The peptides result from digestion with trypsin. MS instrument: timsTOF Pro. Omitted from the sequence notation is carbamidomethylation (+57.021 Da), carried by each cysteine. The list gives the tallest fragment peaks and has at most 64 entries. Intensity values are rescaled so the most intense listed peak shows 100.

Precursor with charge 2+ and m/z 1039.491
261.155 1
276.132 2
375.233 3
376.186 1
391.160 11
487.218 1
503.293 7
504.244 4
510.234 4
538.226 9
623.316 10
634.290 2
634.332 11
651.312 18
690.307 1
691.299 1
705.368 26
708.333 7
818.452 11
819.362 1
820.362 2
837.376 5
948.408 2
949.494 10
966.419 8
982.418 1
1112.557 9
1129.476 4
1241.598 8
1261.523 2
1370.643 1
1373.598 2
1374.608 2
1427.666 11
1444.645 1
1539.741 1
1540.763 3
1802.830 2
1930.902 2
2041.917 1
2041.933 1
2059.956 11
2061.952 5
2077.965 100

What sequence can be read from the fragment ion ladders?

Precursor: m/z 1039.491; charge: 2+; neutral mass: 2076.967 Da.

Start at 19.018 (water plus a proton) and follow the y series from the C-terminus:
y 375.233: +356.215 = a stretch that the mass alone does not identify
y 503.293: +128.060 = Q
y 634.332: +131.039 = M
y 705.368: +71.036 = A
y 818.452: +113.084 = L/I
y 949.494: +131.042 = M
y 1112.557: +163.063 = Y
y 1241.598: +129.041 = E
y 1370.643: +129.045 = E
y 1427.666: +57.023 = G
y 1540.763: +113.097 = L/I
y 1930.902: +390.139 = a stretch that the mass alone does not identify
Taking the last y ion from MH+ leaves 147.07 = F

In the b series, reading runs from the N-terminus and begins at a proton (1.007):
b2 276.132: +275.125 = maybe F + Q, or K + M(+15.99); order not shown
b3 391.160: +115.028 = D
b4 538.226: +147.066 = F
b5 651.312: +113.086 = L/I
b6 708.333: +57.021 = G
b7 837.376: +129.043 = E
b8 966.419: +129.043 = E
b9 1129.476: +163.057 = Y
b11 1373.598: +244.122 = maybe F + P, or L/I + M; order not shown
b12 1444.645: +71.047 = A

Joining the ladders at b 276.132 and y 1930.902: 128.05 = Q

Combined: FQDFLGEEYMLAMQ(356.215 Da). These steps give only the mass of each gap. Each L may be isoleucine.

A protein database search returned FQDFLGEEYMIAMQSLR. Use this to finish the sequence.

356.215 Da is SLR, whose residues add up to 356.217.
Calculated mass 2076.965 Da; observed 2076.967 Da.

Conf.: high
What each peak is:
b2+ 276.13
y3+ 375.23
int. DFL 376.19
b3+ 391.16
y4+ 503.29
int. QDFL 504.24
a4+ 510.23
b4+ 538.23
a5+ 623.32
b5-NH3+ 634.29
y5+ 634.33
b5+ 651.31
b6-NH3+ 691.30
y6+ 705.37
b6+ 708.33
y7+ 818.45
b7-H2O+ 819.36
b7+ 837.38
b8-H2O+ 948.41
y8+ 949.49
b8+ 966.42
y9+ 1112.56
b9+ 1129.48
y10+ 1241.60
y11+ 1370.64
b11+ 1373.60
b11+ isotope 1374.61
y12+ 1427.67
b12+ 1444.65
y13+ 1540.76
y15+ 1802.83
y16+ 1930.90
precursor+ 2077.97